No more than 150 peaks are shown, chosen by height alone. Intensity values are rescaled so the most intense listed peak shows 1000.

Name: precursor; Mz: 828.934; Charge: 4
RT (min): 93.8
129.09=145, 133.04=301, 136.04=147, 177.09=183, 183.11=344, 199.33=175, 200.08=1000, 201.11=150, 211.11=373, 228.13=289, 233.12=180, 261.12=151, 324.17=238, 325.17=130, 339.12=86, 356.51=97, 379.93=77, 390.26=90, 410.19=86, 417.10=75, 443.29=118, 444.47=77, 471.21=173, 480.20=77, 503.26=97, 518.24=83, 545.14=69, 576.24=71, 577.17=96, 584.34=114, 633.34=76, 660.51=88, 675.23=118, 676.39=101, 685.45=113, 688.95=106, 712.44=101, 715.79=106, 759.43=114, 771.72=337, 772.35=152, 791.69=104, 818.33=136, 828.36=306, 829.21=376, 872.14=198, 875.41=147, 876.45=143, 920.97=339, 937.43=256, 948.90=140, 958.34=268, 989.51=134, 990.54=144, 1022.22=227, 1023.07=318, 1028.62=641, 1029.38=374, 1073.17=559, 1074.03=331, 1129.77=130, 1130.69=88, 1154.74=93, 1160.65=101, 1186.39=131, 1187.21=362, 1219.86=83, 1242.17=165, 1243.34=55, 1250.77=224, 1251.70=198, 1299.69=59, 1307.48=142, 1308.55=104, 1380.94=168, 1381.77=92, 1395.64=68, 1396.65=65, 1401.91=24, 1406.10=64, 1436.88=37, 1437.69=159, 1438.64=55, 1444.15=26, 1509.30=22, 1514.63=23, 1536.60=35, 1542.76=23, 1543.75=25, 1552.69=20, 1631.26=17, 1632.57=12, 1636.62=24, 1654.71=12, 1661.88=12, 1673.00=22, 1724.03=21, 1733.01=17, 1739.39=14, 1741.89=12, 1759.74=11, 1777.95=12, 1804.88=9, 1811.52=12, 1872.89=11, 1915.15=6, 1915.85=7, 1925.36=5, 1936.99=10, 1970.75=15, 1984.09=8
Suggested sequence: NIPLLFLQNITGFM[+31.9898]VGRDYEAEGIAKDGAK [favoured, 80%]
Neutral mass: 3311.707 Da
Interpreted peaks: y4 at 390.26, y5 at 518.24, y8 at 759.43, y10^2 at 480.20, y11^2 at 545.14, y22^2 at 1187.21, y28^2 at 1543.75, b2 at 228.13, y1-18 at 129.09, y7-17 at 685.45, b2-17 at 211.11, b11-17 at 1250.77, a4 at 410.19, a2 or y2-18 at 200.08, imm. Y at 136.04

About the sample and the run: Peptides were produced with trypsin as the protease. The spectra come from Orbitrap Fusion, and fragmentation was by HCD. Fragments were measured at unit resolution, so match them within 0.5 m/z.